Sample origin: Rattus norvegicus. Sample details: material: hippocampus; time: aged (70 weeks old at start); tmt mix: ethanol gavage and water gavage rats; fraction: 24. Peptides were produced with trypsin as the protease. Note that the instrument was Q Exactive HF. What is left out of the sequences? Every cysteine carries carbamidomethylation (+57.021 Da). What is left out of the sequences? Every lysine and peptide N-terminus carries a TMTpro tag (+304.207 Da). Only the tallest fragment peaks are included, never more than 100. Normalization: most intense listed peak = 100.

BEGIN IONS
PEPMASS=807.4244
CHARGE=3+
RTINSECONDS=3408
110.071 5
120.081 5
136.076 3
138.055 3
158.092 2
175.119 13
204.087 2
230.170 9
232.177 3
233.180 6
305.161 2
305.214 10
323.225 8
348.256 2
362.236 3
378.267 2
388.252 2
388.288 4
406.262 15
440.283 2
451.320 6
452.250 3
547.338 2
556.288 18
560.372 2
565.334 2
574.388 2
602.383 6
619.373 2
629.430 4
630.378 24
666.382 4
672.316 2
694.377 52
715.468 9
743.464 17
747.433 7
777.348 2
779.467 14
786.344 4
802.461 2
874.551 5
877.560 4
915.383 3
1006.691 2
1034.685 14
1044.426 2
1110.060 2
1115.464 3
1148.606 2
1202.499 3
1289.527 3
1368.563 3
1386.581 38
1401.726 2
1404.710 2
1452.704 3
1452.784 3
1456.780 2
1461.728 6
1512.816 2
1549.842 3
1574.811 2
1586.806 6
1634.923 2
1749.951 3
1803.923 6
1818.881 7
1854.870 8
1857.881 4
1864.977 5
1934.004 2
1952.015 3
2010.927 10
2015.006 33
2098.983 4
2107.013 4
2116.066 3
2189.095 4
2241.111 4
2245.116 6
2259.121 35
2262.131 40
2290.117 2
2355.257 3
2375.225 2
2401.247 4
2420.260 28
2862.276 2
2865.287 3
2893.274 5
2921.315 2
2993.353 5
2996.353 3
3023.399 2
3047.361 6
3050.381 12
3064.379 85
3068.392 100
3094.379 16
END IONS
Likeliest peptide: TPVKPSSAEEDDSFFR
Certainty: 99%
Calculated monoisotopic mass: 2419.2516 Da
Mass error: -0.1 ppm
Matched intensity: 27%
Protein: ALF transcription elongation factor 4 (Aff4, A0A8I6GGV9)
Position in protein: 675-690
Organism: Rattus norvegicus
Peak identities: [(175.119, "y1 +R"), (556.288, "y4 +SFF"), (786.344, "y6 +DD"), (915.383, "y7 +E"), (1044.426, "y8 +E"), (1115.464, "y9 +A"), (1202.499, "y10 +S"), (1289.527, "y11 +S"), (1386.581, "y12 +P"), (1818.881, "y13 +K"), (2015.006, "y15 +PV"), (406.262, "b1 +T"), (602.383, "b3 +PV"), (1034.685, "b4 +K"), (1634.923, "b10"), (1749.951, "b11 +D"), (1864.977, "b12 +D"), (1952.015, "b13 +S"), (158.092, "y1-NH3"), (305.161, "y2-NH3"), (1368.563, "y12-H2O"), (1934.004, "b13-H2O"), (378.267, "a1"), (574.388, "a3"), (1006.691, "a4"), (2420.260, "p"), (629.430, "PVK internal"), (120.081, "Imm-F"), (305.214, "tag ion")]